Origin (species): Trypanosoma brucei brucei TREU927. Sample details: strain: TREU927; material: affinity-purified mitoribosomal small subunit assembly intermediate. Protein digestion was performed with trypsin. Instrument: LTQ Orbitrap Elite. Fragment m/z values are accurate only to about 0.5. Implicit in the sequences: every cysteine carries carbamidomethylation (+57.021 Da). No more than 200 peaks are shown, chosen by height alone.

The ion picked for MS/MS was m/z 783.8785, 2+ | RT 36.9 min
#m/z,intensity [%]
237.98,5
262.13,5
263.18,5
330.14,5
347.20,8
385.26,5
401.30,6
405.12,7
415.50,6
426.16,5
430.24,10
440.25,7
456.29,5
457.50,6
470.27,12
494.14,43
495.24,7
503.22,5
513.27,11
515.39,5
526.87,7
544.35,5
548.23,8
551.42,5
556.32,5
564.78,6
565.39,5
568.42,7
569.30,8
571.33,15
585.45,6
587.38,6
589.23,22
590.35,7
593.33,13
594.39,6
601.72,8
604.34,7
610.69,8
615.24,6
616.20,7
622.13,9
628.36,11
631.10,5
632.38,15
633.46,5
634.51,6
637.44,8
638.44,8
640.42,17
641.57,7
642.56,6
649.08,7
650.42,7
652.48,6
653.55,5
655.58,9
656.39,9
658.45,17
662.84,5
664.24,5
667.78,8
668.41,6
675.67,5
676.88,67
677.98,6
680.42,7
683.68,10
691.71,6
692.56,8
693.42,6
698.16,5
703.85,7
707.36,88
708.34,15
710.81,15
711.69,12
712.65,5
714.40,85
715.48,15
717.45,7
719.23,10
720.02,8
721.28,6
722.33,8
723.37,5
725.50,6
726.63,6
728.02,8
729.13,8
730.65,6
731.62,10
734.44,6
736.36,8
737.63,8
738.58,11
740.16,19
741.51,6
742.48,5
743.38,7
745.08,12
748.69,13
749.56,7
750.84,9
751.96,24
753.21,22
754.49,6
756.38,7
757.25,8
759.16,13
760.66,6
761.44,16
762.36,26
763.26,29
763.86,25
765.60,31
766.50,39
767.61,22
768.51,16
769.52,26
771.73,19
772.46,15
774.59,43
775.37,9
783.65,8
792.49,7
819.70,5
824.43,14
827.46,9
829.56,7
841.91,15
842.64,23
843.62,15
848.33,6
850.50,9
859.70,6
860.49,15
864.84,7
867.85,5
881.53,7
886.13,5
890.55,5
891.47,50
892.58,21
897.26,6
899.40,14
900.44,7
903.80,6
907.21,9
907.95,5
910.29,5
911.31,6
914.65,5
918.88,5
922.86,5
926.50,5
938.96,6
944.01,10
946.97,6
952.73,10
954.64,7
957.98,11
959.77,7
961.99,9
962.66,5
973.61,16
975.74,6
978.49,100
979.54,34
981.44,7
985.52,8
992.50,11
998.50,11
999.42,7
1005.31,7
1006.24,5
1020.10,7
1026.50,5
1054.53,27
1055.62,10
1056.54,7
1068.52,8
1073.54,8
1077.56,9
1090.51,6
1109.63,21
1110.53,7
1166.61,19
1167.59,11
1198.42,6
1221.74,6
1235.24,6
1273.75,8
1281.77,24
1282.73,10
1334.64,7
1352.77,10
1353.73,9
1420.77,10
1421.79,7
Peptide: TLADGMSLANVM[Oxidation]AEK (prob. 0.99)
Modifications: oxidation on M12
Chemical formula: C64H111N17O24S2
Error: -0.3 ppm
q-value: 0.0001
Protein: Mitochondrial SSU ribosomal protein (Tb11.02.0130, Q386Q7)
Organism: Trypanosoma brucei
Explained peaks:
330.14: y_3-NH3
347.20: y_3
401.30: b_4
430.24: a_5
440.25: b_5-H2O
494.14: y_4
495.24: y_4 isotope
571.33: b_6-H2O
589.23: b_6
590.35: b_6 isotope
593.33: y_5
594.39: y_5 isotope
676.88: y_13++
707.36: y_6
708.34: y_6 isotope
761.44: a_8 or y_7-NH3
774.59: p-H2O++
860.49: b_9
891.47: y_8
892.58: y_8 isotope
978.49: y_9
979.54: y_9 isotope
1073.54: b_11
1109.63: y_10
1110.53: y_10 isotope
1166.61: y_11
1167.59: y_11 isotope
1334.64: y_13-H2O
1352.77: y_13
1353.73: y_13 isotope
1420.77: b_14
1421.79: b_14 isotope